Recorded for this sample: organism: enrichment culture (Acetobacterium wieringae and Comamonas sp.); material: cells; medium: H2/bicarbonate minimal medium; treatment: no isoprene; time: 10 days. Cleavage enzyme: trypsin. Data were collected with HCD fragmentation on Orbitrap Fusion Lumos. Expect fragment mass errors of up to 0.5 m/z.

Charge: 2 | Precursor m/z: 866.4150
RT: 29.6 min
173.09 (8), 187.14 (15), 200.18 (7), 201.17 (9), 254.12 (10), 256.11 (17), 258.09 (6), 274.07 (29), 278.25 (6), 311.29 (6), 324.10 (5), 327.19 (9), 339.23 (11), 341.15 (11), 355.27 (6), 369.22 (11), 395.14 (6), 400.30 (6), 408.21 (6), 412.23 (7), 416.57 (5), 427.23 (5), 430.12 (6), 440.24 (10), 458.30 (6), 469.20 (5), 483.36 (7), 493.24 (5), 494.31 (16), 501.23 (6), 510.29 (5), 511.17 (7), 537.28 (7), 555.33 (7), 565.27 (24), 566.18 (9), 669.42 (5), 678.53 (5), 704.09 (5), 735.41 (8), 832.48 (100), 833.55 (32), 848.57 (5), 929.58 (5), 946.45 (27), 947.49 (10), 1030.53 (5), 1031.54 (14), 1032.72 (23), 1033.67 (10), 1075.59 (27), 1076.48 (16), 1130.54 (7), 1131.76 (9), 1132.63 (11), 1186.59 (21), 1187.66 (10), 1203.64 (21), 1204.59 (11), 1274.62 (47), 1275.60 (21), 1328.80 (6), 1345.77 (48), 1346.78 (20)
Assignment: GESIAAQENPGLASEMK (high)
Elemental formula: C71H118N20O28S
Theoretical neutral mass: 1730.8145 Da
Mass error: +0.5 ppm
Share of listed intensity explained: 69%
Cleavages seen: 13 of 16
Annotated peaks: {"y8": 832.48, "y13": 1345.77, "y12": 1274.62, "y8 isotope": 833.55, "b3": 274.07, "y10": 1075.59, "y9": 946.45, "y5": 565.27, "y11-NH3": 1186.59, "y11": 1203.64, "y12 isotope": 1275.60, "y13 isotope": 1346.78, "b3-H2O": 256.11, "y4": 494.31, "y10 isotope": 1076.48, "b2": 187.14, "b4-H2O": 369.22, "y11 isotope": 1204.59, "b5-H2O": 440.24, "y11-NH3 isotope": 1187.66, "y9 isotope": 947.49, "y5 isotope": 566.18, "y7": 735.41, "b6-H2O": 511.17, "b5": 458.30, "y2": 278.25, "y13-NH3": 1328.80, "a6": 501.23, "y9-NH3": 929.58, "y6": 678.53}